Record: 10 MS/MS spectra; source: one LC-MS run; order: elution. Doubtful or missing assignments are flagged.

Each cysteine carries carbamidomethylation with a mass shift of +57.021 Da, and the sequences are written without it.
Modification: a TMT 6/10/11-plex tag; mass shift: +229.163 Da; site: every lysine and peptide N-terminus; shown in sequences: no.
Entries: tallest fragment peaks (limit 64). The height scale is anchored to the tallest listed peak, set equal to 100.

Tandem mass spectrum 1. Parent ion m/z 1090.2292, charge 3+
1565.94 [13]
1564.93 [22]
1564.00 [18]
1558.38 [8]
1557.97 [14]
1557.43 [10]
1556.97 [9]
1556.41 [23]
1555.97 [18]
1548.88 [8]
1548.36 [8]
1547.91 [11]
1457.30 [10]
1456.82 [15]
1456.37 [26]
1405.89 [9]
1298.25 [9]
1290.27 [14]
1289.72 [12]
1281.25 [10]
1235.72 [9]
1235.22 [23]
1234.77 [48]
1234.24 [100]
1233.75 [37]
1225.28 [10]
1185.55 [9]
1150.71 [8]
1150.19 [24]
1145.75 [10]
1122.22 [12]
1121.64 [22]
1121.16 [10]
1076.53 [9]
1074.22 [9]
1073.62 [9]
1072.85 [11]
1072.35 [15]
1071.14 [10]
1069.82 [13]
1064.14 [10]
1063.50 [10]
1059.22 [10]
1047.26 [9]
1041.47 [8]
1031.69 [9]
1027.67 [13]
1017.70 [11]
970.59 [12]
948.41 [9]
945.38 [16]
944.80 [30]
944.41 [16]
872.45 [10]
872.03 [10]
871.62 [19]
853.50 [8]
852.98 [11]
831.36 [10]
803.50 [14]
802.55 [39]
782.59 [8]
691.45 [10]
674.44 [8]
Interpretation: QTSQQPAGPPAQQRPPPQGGPPQ[Deamidated]PGPGPQR [uncertain]; else QTSQQPAGPPAQQRPPPQGGPPQPGPGPQ[Deamidated]R [outside chance]; else QTSQQPAGPPAQQRPPPQ[Deamidated]GGPPQPGPGPQR [outside chance]
Matched peaks (best match): 674.44 b4 | 691.45 y7-17 | 802.55 b5 | 803.50 b5 13C | 970.59 b7 | 1027.67 b8 | 1031.69 y10 | 1121.64 y22^2 | 1145.75 y12 | 1150.19 y23^2 | 1234.24 y25^2 | 1281.25 b23^2 | 1298.25 y26^2 | 1405.89 y28^2 | 1456.37 y29^2 | 1564.93 y16 | 1565.94 y16 13C

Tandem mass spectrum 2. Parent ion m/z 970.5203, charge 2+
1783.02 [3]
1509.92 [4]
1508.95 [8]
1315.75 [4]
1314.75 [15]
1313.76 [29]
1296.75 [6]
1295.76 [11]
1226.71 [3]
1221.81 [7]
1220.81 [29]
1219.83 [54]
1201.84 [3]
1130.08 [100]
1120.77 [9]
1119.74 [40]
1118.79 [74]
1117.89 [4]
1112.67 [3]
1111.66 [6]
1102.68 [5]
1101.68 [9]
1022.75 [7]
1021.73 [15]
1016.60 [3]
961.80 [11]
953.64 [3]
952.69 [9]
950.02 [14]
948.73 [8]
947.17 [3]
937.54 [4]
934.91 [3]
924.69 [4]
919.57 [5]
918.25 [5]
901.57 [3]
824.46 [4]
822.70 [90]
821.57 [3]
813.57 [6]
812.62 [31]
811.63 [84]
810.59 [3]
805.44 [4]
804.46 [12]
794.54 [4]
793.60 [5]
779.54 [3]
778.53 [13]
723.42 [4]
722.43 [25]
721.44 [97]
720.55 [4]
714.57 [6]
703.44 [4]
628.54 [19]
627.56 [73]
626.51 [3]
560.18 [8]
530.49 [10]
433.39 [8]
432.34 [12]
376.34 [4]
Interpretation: SN[Deamidated]SSDTPPLPSPPGK [secure]
Matched peaks: 376.34 y1 | 432.34 b2 | 433.39 y2 | 530.49 y3 | 560.18 y9^2 | 627.56 y4 | 628.54 y4 13C | 703.44 b5-18 | 714.57 y5 | 721.44 b5 | 722.43 b5 13C | 793.60 y6-18 | 804.46 b6-18 | 811.63 y6 | 812.62 y6 13C | 901.57 b7-18 | 919.57 b7 | 924.69 y7 | 961.80 parent-18^2 | 1016.60 b8 | 1021.73 y8 | 1022.75 y8 13C | 1101.68 a9 or y9-17 | 1111.66 b9-18 | 1118.79 y9 | 1119.74 y9 13C | 1201.84 y10-18 | 1219.83 y10 | 1220.81 y10 13C | 1226.71 b10 | 1295.76 b11-18 | 1313.76 b11 | 1314.75 b11 13C | 1508.95 y13 | 1509.92 y13 13C

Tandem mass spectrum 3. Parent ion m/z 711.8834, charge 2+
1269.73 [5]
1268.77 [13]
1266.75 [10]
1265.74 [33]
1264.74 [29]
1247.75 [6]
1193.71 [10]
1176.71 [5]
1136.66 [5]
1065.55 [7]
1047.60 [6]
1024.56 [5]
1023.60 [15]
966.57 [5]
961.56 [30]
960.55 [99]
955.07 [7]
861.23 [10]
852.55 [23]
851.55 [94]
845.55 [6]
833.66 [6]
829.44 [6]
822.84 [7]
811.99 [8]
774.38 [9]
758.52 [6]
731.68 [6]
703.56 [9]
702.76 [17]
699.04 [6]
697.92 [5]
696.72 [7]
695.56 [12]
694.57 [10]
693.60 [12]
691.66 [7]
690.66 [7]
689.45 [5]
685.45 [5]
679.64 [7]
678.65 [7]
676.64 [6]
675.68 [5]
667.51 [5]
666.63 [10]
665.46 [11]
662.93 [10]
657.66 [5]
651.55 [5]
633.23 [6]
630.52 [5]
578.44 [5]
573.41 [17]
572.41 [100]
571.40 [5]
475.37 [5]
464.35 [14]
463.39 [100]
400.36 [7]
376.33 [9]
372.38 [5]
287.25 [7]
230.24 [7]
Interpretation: GIGN[Deamidated]WSDSK [secure]
Matched peaks: 287.25 b1 | 372.38 a2 | 376.33 y1 | 400.36 b2 | 463.39 y2 | 464.35 y2 13C | 572.41 b4 | 573.41 b4 13C | 578.44 y3 | 665.46 y4 | 702.76 parent-18^2 | 758.52 b5 | 845.55 b6 | 851.55 y5 | 852.55 y5 13C | 960.55 b7 | 961.56 b7 13C | 966.57 y6 | 1023.60 y7 | 1024.56 y7 13C | 1047.60 b8 | 1136.66 y8

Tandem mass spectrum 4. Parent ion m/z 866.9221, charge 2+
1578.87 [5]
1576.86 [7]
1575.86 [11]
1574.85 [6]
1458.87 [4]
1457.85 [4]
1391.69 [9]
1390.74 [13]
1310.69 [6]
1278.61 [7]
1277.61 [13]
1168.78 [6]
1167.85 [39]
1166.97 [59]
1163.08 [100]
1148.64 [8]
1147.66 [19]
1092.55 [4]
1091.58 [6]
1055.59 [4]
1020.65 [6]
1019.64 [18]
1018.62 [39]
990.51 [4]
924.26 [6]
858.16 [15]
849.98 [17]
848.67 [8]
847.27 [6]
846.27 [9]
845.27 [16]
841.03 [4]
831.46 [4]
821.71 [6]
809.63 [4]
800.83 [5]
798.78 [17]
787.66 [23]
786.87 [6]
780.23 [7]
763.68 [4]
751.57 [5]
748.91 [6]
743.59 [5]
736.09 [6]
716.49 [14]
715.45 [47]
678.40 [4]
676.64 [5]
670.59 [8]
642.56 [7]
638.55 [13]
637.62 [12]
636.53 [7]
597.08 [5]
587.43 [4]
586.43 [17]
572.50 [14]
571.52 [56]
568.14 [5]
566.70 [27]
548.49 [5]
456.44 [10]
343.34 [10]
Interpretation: LLN[Deamidated]ATCDEYFTR [secure]
Matched peaks: 343.34 b1 | 456.44 b2 | 571.52 b3 | 572.50 b3 13C | 586.43 y4 | 587.43 y4 13C | 642.56 b4 | 715.45 y5 | 716.49 y5 13C | 743.59 b5 | 858.16 parent-18^2 | 990.51 y7 | 1018.62 b7 | 1019.64 b7 13C | 1091.58 y8 | 1092.55 y8 13C | 1147.66 b8 | 1148.64 b8 13C | 1277.61 y10 | 1278.61 y10 13C | 1310.69 b9 | 1390.74 y11 | 1391.69 y11 13C | 1457.85 b10 | 1458.87 b10 13C

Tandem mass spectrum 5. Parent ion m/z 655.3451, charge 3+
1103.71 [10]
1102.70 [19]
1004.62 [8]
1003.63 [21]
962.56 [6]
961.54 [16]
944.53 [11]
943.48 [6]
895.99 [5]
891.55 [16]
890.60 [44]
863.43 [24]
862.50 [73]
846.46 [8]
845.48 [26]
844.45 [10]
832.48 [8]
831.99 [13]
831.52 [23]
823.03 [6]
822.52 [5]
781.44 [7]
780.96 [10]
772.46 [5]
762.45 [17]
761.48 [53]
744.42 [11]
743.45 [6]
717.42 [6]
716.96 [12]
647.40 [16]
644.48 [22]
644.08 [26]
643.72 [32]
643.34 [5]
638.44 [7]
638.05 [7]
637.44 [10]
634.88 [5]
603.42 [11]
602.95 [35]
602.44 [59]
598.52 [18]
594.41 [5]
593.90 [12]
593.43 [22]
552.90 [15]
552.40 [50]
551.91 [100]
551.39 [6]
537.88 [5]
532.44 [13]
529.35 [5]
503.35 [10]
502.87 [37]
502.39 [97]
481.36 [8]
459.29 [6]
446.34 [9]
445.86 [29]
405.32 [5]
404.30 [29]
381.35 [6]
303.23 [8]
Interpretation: ASPIYELVTNN[Deamidated]QTQR [probable]
Matched peaks: 303.23 y2 | 404.30 y3 | 405.32 y3 13C | 445.86 b6^2 | 481.36 y8^2 | 502.39 b7^2 | 532.44 y4 | 537.88 y9^2 | 551.91 b8^2 | 593.43 b9-18^2 or y10-18^2 | 598.52 b4 | 602.44 y10^2 or b9^2 | 647.40 y5 | 716.96 b11^2 | 744.42 y6-17 | 761.48 b5 or y6 | 780.96 b12^2 | 822.52 b13-18^2 | 831.52 b13^2 | 844.45 y7-18 | 845.48 y7-17 | 846.46 y7-17 13C | 862.50 y7 | 863.43 y7 13C | 890.60 b6 | 891.55 b6 13C | 944.53 y8-17 | 961.54 y8 | 962.56 y8 13C | 1003.63 b7 | 1004.62 b7 13C | 1102.70 b8 | 1103.71 b8 13C

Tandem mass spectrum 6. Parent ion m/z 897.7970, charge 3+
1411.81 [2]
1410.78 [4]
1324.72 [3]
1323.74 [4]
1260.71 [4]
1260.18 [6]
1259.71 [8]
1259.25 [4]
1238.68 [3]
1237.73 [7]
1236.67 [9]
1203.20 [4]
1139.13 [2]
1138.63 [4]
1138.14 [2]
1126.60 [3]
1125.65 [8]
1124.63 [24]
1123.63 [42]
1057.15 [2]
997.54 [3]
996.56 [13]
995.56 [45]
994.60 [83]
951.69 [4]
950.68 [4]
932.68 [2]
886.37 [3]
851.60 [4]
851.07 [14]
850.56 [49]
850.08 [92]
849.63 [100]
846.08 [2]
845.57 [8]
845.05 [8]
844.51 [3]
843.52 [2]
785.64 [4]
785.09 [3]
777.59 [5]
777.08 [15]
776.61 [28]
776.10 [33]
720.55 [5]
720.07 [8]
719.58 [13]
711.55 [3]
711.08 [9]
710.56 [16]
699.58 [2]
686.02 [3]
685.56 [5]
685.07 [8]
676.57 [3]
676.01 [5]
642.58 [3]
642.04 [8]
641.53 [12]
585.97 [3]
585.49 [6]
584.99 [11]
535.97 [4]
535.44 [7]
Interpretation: SHGVQTMVVLSSLEPN[Deamidated]TTYEIR [favoured]
Matched peaks: 584.99 b9^2 | 641.53 b10^2 | 685.07 b11^2 | 710.56 a5 | 719.58 b12-18^2 | 776.10 b13-18^2 | 785.09 b13^2 | 849.63 b14^2 | 994.60 y8 | 995.56 y8 13C | 1123.63 y9 | 1124.63 y9 13C | 1138.14 b19^2 | 1236.67 y10 | 1237.73 y10 13C | 1259.25 b21^2 | 1323.74 y11 | 1324.72 y11 13C | 1410.78 y12 | 1411.81 y12 13C

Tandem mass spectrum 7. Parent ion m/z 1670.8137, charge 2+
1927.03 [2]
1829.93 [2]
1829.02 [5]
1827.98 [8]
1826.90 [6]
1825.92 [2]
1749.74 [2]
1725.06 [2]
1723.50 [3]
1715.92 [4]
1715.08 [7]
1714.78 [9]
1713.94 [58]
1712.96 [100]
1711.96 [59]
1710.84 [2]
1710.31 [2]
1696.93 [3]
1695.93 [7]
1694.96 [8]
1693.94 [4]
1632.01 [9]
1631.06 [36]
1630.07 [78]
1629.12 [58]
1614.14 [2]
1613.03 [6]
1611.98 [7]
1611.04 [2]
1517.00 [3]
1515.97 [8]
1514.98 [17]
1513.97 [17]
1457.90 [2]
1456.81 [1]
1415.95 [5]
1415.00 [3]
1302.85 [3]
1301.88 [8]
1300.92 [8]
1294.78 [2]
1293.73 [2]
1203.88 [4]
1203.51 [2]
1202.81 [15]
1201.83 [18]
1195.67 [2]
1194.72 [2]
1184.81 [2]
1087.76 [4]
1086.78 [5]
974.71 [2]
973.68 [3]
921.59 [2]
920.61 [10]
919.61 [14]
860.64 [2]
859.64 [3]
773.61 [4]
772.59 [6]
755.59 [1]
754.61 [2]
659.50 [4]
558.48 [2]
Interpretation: SQLTISNLDVNVDPGTYVCN[Deamidated]ATNAQGTTR picked at isotope +1 [uncertain]; else SQLTISNLDVNVDPGTYVCNATN[Deamidated]AQGTTR picked at isotope +1 [outside chance]
Matched peaks (best match): 558.48 b3 | 659.50 b4 | 754.61 b5-18 | 772.59 b5 | 773.61 b5 13C | 859.64 b6 | 860.64 b6 13C | 919.61 y9 | 920.61 y9 13C | 973.68 b7 | 974.71 b7 13C | 1086.78 b8 | 1087.76 b8 13C | 1184.81 b9-17 | 1194.72 y11 | 1201.83 b9 | 1202.81 b9 13C | 1293.73 y12 | 1294.78 y12 13C | 1300.92 b10 | 1301.88 b10 13C | 1415.00 b11 | 1456.81 y13 | 1457.90 y13 13C | 1513.97 b12 | 1514.98 b12 13C | 1611.04 b13-18 | 1611.98 b13-17 | 1613.03 b13-17 13C | 1629.12 b13 | 1693.94 y16-18 | 1694.96 y16-17 | 1695.93 y16-17 13C | 1711.96 y16 | 1826.90 y17 | 1827.98 y17 13C

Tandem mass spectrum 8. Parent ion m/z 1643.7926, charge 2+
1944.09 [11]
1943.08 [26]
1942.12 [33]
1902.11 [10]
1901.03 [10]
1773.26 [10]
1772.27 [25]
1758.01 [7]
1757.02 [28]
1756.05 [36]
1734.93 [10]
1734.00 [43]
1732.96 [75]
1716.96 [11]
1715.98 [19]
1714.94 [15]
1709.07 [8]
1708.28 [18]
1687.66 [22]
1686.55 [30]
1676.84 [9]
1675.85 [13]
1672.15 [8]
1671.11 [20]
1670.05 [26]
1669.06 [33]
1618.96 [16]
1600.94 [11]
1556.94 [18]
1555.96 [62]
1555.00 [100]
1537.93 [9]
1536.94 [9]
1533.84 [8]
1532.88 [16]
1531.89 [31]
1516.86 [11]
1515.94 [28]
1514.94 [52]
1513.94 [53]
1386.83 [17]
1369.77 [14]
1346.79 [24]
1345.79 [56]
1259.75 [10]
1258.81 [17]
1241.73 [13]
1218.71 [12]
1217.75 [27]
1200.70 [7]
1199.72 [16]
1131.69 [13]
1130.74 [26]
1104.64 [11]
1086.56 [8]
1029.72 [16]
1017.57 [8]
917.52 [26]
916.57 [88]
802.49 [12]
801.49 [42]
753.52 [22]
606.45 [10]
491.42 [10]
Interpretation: VDQN[Deamidated]DNTSLQWSNPAQQTLYFDDK [uncertain]; else VDQNDN[Deamidated]TSLQWSNPAQQTLYFDDK [outside chance]; else VDQ[Deamidated]NDNTSLQWSNPAQQTLYFDDK [outside chance]
Matched peaks (best match): 491.42 y2 | 606.45 y3 | 753.52 y4 | 802.49 b5 | 916.57 y5 or b6 | 1017.57 b7 | 1029.72 y6 | 1086.56 b8-18 | 1104.64 b8 | 1130.74 y7 | 1131.69 y7 13C | 1199.72 b9-18 | 1217.75 b9 | 1218.71 b9 13C | 1241.73 y8-17 | 1258.81 y8 | 1259.75 y8 13C | 1345.79 b10 | 1346.79 b10 13C | 1369.77 y9-17 | 1386.83 y9 | 1513.94 b11-18 | 1514.94 b11-18 13C | 1531.89 b11 | 1532.88 b11 13C | 1536.94 y11-18 | 1537.93 y11-17 | 1555.00 y11 | 1555.96 y11 13C | 1600.94 b12-18 | 1618.96 b12 | 1669.06 y12 | 1670.05 y12 13C | 1714.94 b13-18 | 1715.98 b13-17 | 1716.96 b13-17 13C | 1732.96 b13 | 1734.00 b13 13C | 1756.05 y13 | 1757.02 y13 13C | 1901.03 b15 | 1902.11 b15 13C | 1942.12 y14 | 1943.08 y14 13C

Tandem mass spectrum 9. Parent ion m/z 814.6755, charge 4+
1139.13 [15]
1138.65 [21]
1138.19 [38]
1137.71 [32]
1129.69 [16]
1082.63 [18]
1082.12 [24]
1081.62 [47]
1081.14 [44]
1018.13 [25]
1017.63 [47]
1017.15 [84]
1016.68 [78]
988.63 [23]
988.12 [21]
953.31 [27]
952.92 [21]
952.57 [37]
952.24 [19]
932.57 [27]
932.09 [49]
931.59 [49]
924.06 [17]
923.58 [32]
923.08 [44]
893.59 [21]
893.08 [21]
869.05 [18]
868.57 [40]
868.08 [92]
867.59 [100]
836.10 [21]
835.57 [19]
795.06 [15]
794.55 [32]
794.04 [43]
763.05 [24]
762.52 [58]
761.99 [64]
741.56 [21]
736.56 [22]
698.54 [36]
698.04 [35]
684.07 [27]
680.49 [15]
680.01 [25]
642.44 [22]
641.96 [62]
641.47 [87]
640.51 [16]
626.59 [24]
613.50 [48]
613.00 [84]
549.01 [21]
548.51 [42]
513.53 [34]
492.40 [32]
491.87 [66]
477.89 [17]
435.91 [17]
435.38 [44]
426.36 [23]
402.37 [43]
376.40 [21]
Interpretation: GDTHTQILEGLQFN[Deamidated]LTQTSEADIHK [probable]
Matched peaks: 376.40 y1 | 402.37 b2 | 435.38 b6^2 | 491.87 b7^2 | 513.53 y2 | 548.51 b8^2 | 613.00 b9^2 | 626.59 y3 | 640.51 b4 | 641.47 b10^2 | 680.01 y10^2 | 698.04 b11^2 | 736.56 y11^2 | 741.56 y4 or b5 | 761.99 b12^2 | 794.04 y12^2 | 835.57 b13^2 | 867.59 y13^2 | 893.08 b14^2 | 931.59 y14^2 | 988.12 y15^2 | 1016.68 y16^2 | 1081.14 y17^2 | 1129.69 y8 | 1137.71 y18^2

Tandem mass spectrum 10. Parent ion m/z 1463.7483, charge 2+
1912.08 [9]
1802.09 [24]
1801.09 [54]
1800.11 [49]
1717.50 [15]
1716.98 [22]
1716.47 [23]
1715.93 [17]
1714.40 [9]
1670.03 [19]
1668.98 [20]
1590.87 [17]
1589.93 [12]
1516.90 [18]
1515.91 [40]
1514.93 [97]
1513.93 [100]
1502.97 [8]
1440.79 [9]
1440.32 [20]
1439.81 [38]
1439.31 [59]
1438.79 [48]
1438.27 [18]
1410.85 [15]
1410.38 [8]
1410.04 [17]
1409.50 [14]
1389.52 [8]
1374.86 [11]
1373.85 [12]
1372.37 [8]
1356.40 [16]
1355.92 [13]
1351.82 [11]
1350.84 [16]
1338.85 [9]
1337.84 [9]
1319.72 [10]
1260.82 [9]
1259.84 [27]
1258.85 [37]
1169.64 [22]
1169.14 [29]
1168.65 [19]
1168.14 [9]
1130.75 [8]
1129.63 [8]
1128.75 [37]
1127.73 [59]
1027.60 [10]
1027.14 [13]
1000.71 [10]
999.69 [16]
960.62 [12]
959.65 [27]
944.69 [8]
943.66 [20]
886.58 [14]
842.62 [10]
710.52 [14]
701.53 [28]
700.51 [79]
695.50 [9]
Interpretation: QLNN[Deamidated]GELQPLSEN[Deamidated]TTLTFMSTK [probable]; else QLN[Deamidated]NGELQPLSEN[Deamidated]TTLTFMSTK [outside chance]
Matched peaks (best match): 695.50 y4 | 700.51 b4 | 701.53 b4 13C | 842.62 y5 | 886.58 b6 | 943.66 y6 | 944.69 y6 13C | 999.69 b7 | 1000.71 b7 13C | 1127.73 b8 | 1128.75 b8 13C | 1258.85 y9 | 1259.84 y9 13C | 1337.84 b10 | 1355.92 y10-18 | 1373.85 y10 | 1374.86 y10 13C | 1502.97 y11 | 1589.93 y12 | 1668.98 b13 | 1670.03 b13 13C | 1800.11 y14 | 1801.09 y14 13C

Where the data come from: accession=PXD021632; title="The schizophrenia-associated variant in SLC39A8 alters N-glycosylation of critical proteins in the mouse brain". Sample details: organism: Mus musculus; material: cerebral cortex; time: adult; extract: N-glycopeptides (HILIC and multi-lectin enrichment, PNGase F deglycosylated); fraction: 8. Digestion was done with trypsin. Run on Orbitrap Fusion Lumos, fragmented with CID. MS2 resolution: low (0.5 m/z tolerance).